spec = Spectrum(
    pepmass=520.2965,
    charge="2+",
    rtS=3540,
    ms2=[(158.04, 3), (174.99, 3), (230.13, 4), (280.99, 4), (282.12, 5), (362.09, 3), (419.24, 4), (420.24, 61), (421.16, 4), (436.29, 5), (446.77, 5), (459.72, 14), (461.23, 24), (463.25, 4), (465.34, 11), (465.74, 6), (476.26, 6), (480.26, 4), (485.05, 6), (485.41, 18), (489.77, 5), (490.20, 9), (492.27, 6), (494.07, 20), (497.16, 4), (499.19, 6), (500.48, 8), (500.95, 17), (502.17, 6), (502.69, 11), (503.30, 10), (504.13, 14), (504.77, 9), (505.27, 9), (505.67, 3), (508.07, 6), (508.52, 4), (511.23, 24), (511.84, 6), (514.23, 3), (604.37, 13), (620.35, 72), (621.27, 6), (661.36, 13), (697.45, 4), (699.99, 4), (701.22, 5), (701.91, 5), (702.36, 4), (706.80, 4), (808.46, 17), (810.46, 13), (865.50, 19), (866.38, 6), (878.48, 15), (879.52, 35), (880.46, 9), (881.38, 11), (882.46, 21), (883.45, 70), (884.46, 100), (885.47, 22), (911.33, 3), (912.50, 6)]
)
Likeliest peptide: (tmtpro)-DLAGFGR
ID confidence: 0.95
Elemental formula: C40[13C]7H75N11[15N]2O13; Error: +0.2 ppm; Bonds covered: 5 of 6; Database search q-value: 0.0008; Organism: Streptomyces formicae; Measured neutral mass: 1038.578 Da
Assigned peaks: y6 (620.35), b1 (420.24), parent-H2O(2+) (511.23), b6 (865.50), b5 (808.46), b3 (604.37), b4 (661.36), y5-NH3 (490.20), y6 M+1 (621.27), b6 M+1 (866.38), y4 (436.29), y4-NH3 (419.24), b1 M+1 (421.16), y1 (174.99), y3-NH3 (362.09), y1-NH3 (158.04)

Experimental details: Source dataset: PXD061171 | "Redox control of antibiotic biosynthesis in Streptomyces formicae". The sample was obtained from Streptomyces formicae. Experimental condition: material: whole-cell biomass; medium: SFM agar; time: 5 days growth. Proteins were digested with trypsin. Mass spectrometer: Orbitrap Eclipse. Fragmentation method: CID. Fragment tolerance: 0.5 m/z.